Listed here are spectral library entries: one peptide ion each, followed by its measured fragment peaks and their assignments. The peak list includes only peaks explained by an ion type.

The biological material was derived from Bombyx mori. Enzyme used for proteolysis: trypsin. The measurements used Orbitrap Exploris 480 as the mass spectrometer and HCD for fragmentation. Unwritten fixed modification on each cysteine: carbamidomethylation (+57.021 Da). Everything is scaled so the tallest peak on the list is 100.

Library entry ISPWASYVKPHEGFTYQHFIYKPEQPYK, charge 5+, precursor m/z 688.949
381.196 29 y6(2+)
407.231 69 y3
421.211 22 int ASYV
518.265 19 y4-NH3
583.314 18 y9(2+)
656.855 30 y10(2+)
725.382 37 y11(2+)
761.384 100 y6
771.389 19 y18(3+)
803.726 23 y19(3+)
846.437 22 y20(3+)
879.452 19 y21(3+)
889.469 25 y7
962.812 23 y23(3+)
986.499 23 y24(3+)
1023.508 28 y16(2+)
1052.542 54 y8
1165.629 36 y9
1205.094 44 y19(2+)
1312.692 22 y10
Est. probability: 99%

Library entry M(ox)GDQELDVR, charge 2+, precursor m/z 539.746
141.067 6 b2-CH4SO
175.119 31 y1
177.068 11 a2
205.064 17 b2
256.093 13 b3-CH4SO
257.161 7 y2-NH3
274.188 100 y2
320.091 10 b3
389.217 14 y3
502.300 17 y4
631.343 19 y5
742.381 13 y6-NH3
759.398 22 y6
874.427 13 y7
931.441 16 y8
Est. probability: 99%

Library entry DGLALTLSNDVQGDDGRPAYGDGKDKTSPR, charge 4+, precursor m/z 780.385
258.145 20 a3
286.140 100 b3
286.175 10 int ALT
317.109 35 int SND
357.177 63 b4
444.749 23 y8(2+)
553.300 18 b6-H2O
588.346 28 y5
703.375 11 y6
783.371 10 y22(3+)
802.910 34 y15(2+)
812.383 28 y23(3+)
844.402 12 b25(3+)
850.080 10 y24(3+)
860.425 19 y16(2+)
883.762 14 y25(3+)
888.484 27 y8
946.450 55 y18(2+)
1001.971 30 y19-NH3(2+)
1010.480 53 y19(2+)
1060.022 22 y20(2+)
1060.516 31 y20(2+) isotope
1117.535 15 y21(2+)
1174.557 13 y22(2+)
1209.552 12 y23-NH3(2+)
Est. probability: 99%

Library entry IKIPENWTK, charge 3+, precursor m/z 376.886
129.102 100 y1-H2O
130.086 11 y1-NH3
147.113 17 y1
159.092 15 immonium W
209.111 4 y3-NH3(2+)
224.175 4 b2-H2O
225.160 2 b2-NH3
230.151 4 y2-H2O
242.186 17 b2
248.160 16 y2
337.259 3 b3-H2O
339.241 3 int KIP
341.146 8 int PEN
355.270 10 b3
379.183 3 y6-NH3(2+)
387.693 8 y6(2+)
434.241 10 y3
468.282 2 int KIPE
527.224 3 int PENW
531.257 4 y4-NH3
548.283 10 y4
628.277 2 int PENWT
659.312 3 y5-H2O
660.305 3 y5-NH3
677.326 4 y5
756.369 2 y6-H2O
757.353 7 y6-NH3
774.379 30 y6
887.466 2 y7
Est. probability: 99%

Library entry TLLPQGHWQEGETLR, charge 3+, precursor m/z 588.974
158.093 15 y1-NH3
159.092 14 immonium W
175.119 86 y1
187.144 100 a2
195.090 6 int GH
197.128 6 b2-H2O
215.139 61 b2
226.119 13 int PQ
283.142 6 int PQG
288.204 11 y2
420.200 8 int PQGH
575.316 10 y5
578.285 9 y9(2+)
606.794 7 y10(2+)
662.310 8 y11-NH3(2+)
704.359 11 y6
719.347 35 y12(2+)
775.894 8 y13(2+)
832.421 17 y7
1018.496 26 y8
1212.578 15 y10
Est. probability: 99%